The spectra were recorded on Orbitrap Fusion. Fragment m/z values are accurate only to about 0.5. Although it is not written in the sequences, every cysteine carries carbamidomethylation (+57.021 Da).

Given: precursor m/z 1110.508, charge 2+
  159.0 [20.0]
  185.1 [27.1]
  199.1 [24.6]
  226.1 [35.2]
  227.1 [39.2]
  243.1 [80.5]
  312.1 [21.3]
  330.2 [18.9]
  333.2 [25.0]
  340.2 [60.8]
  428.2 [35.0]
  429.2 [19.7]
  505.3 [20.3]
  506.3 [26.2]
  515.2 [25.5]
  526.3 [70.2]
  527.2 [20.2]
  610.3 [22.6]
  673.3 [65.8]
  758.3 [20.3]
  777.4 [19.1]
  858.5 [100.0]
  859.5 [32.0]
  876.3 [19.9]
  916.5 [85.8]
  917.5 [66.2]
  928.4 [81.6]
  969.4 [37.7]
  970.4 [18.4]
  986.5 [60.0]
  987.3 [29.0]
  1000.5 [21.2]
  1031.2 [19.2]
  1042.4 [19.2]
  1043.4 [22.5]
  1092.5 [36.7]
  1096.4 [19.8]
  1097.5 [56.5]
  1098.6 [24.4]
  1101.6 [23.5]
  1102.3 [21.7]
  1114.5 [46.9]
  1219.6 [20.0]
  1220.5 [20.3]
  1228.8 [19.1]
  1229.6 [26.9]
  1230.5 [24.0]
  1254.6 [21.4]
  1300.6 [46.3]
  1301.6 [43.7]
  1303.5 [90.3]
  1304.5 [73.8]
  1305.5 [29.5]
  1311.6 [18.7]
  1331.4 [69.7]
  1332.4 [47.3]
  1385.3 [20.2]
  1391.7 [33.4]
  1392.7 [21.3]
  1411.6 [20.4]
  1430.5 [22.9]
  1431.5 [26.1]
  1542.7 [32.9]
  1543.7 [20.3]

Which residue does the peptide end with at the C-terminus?
Lysine, symbol K.

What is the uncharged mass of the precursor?
2219.001 Da = 2 × (m/z − 1.00728).

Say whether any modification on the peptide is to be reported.
Yes. Mods: a heavy SILAC label on K18.

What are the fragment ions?
340.2: y3 +GQK[Label:13C(6)15N(2)], 526.3: y4 +W, 673.3: y5 +F, 858.5: y7 +GQ, 986.5: y8 +Q, 1114.5: y9 +Q, 1300.6: y10 +W, 1542.7: y12 +NQ, 243.1: b2 +NQ, 330.2: b3 +S, 515.2: b5 +QG, 969.4: y8-NH3, 1411.6: y11-NH3, 226.1: b2-NH3, 312.1: b3-H2O, 1101.6: precursor-H2O^2, 159.0: imm W, 527.2: y4 iso1, 859.5: y7 iso1, 970.4: y8-NH3 iso1, 987.3: y8 iso1, 1301.6: y10 iso1, 1543.7: y12 iso1

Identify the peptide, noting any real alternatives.
* NQSQGYNQWQQGQFWGQK[Label:13C(6)15N(2)], secure

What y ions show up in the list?
y3, y4, y5, y7, y8, y9, y10 and y12.